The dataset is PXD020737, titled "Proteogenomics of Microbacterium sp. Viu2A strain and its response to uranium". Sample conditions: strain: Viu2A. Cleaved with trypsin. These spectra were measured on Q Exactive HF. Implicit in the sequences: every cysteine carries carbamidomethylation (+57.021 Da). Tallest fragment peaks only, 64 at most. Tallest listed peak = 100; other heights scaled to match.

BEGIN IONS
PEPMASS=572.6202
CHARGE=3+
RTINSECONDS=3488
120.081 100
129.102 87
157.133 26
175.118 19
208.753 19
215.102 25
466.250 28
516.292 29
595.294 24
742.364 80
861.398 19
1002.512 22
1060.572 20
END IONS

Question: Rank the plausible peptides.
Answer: VDAKDGQFLFEHGPR
Probability correct: 99%

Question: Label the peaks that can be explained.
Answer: 120.081 (immonium F), 175.118 (y1), 215.102 (b2), 466.250 (y4), 595.294 (y5), 742.364 (y6), 861.398 (b8), 1002.512 (y8)

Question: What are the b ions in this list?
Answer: b2 and b8.

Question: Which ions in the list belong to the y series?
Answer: y1, y4, y5, y6 and y8.

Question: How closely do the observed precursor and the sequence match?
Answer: The computed m/z is 572.6215; the error is therefore -2.3 ppm.

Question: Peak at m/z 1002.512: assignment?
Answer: It is y8 at m/z 1002.512: the last 8 residues (FLFEHGPR), charge 1+.